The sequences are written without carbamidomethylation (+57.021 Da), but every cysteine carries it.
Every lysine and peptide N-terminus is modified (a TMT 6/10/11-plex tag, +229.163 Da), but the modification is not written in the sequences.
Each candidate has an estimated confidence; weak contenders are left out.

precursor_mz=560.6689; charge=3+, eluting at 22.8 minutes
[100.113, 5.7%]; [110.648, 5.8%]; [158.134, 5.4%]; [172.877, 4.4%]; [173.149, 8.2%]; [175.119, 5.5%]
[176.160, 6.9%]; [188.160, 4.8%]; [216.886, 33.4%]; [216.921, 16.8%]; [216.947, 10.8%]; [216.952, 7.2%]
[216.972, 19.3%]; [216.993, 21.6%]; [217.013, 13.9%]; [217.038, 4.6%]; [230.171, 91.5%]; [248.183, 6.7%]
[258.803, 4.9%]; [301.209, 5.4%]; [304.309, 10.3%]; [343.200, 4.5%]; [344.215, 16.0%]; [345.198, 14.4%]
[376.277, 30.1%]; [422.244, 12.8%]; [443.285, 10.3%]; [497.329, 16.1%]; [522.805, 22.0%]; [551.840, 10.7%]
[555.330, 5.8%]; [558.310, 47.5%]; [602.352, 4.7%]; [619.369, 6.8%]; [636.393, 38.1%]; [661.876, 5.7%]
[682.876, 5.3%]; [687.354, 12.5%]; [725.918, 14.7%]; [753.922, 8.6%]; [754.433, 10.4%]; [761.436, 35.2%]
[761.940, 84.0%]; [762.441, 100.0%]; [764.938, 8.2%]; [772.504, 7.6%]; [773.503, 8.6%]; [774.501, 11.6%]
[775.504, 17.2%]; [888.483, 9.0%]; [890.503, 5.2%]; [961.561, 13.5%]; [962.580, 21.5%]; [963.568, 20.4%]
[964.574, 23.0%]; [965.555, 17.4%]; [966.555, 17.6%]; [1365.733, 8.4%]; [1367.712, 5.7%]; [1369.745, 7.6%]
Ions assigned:
m/z 376.277: y1+ +K
m/z 636.393: y3+ +PY
m/z 497.329: y4++ +K
m/z 619.369: y6++ +DE
m/z 344.215: b1+ +N
m/z 443.285: b2+ +V
m/z 558.310: b3+ +D
m/z 687.354: b4+ +E
m/z 522.805: b5++ +K
m/z 230.171: cleaved tag
ID: NVDEKPYK (99%)
Modifications: only the fixed ones; Molecular formula: C68[13C]12H129N14[15N]3O21; Calculated monoisotopic mass: 1678.9863 Da; Intensity explained: 29%; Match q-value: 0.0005; Protein: Zinc finger protein 22 (Znf22, Q9ERU2); Location: 49-56; Measured neutral mass: 1678.985 Da; Order taken from the database: P6-Y7

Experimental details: The sample material stems from Rattus norvegicus. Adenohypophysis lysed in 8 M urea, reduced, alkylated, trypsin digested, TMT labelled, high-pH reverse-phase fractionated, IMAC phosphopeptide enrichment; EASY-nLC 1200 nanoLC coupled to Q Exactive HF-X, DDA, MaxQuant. Sample details: material: adenohypophysis; multiplexed conditions: negative control and GnRH (gonadorelin) treated. The peptides come from proteins digested with trypsin. Tandem mass spectra were obtained by HCD.